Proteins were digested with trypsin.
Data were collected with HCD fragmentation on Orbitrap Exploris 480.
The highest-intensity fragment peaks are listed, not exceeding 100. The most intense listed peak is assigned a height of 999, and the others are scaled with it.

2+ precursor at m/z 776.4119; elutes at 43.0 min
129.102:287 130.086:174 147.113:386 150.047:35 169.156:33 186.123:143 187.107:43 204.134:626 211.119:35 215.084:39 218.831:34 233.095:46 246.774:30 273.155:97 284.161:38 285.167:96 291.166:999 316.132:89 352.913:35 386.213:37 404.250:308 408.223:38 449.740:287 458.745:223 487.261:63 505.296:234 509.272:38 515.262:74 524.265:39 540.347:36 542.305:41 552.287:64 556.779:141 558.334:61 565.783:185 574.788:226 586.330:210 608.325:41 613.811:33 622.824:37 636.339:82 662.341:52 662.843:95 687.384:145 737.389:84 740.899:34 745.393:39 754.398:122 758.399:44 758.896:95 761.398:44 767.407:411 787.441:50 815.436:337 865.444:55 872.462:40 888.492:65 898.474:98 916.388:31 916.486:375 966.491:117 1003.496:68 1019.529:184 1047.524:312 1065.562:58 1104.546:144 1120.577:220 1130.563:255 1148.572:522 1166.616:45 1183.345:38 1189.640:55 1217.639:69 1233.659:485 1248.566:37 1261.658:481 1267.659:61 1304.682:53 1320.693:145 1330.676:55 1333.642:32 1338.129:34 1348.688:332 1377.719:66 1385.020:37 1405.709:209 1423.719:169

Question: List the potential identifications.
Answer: GARTTVTQTMTLSGK
Certainty: 99%

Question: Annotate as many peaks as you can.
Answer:
m/z 147.113: y1+
m/z 204.134: y2+
m/z 291.166: y3+
m/z 404.250: y4+
m/z 505.296: y5+
m/z 636.339: y6+
m/z 737.389: y7+
m/z 865.444: y8+
m/z 966.491: y9+
m/z 1065.562: y10+
m/z 1166.616: y11+
m/z 1267.659: y12+
m/z 285.167: b3+
m/z 386.213: b4+
m/z 487.261: b5+
m/z 586.330: b6+
m/z 687.384: b7+
m/z 815.436: b8+
m/z 408.223: b8++
m/z 916.486: b9+
m/z 458.745: b9++
m/z 1047.524: b10+
m/z 524.265: b10++
m/z 1148.572: b11+
m/z 574.788: b11++
m/z 1261.658: b12+
m/z 1348.688: b13+
m/z 1405.709: b14+
m/z 129.102: y1-H2O+
m/z 130.086: y1-NH3+
m/z 186.123: y2-H2O+
m/z 187.107: y2-NH3+
m/z 273.155: y3-H2O+
m/z 898.474: b9-H2O+
m/z 449.740: b9-H2O++
m/z 515.262: b10-H2O++
m/z 1130.563: b11-H2O+
m/z 565.783: b11-H2O++
m/z 622.824: b12-NH3++
m/z 1330.676: b13-H2O+
m/z 558.334: a6+
m/z 787.441: a8+
m/z 888.492: a9+
m/z 1019.529: a10+
m/z 1120.577: a11+
m/z 1233.659: a12+
m/z 1320.693: a13+
m/z 1377.719: a14+
m/z 767.407: p-H2O++
m/z 215.084: TM-H2O internal
m/z 233.095: TM internal

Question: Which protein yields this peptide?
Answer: Protein 4.1 homolog isoform X1 (LOC113494423, A0A7E5VJS5), residues 2587 to 2601.

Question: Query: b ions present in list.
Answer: b3, b4, b5, b6, b7, b8, b9, b10, b11, b12, b13 and b14.

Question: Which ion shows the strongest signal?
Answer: The ion at m/z 291.166 is y3+, corresponding to the last 3 residues (SGK), charge 1+.